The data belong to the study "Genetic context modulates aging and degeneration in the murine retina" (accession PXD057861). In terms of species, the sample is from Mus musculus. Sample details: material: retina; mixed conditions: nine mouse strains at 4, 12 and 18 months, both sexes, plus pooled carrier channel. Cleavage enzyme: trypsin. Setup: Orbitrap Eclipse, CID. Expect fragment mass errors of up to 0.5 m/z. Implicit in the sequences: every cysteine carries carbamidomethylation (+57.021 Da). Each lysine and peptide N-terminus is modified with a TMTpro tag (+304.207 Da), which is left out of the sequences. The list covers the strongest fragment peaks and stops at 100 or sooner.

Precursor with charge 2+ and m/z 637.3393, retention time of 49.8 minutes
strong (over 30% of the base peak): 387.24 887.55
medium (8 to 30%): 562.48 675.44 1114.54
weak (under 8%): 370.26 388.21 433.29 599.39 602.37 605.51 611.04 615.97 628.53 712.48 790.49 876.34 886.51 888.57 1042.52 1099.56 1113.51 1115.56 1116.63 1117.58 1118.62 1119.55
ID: GAELPDPDR (prob. 99%)
Formula: C48[13C]7H89N13[15N]2O19; Calculated monoisotopic mass: 1272.6635 Da; Mass error: +0.5 ppm; Intensity explained: 83%; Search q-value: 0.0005; Protein's organism: Mus musculus; Measured neutral mass: 1272.664 Da; Peptide ends: one end was not made by the enzyme; Order taken from the database: G1-A2, P5-D6, P7-D8
Identified fragments:
887.55	b6
387.24	y3
675.44	b4
562.48	b3
712.48	y6
1099.56	b8
888.57	b6 M+1
388.21	y3 M+1
370.26	y3-NH3
433.29	b2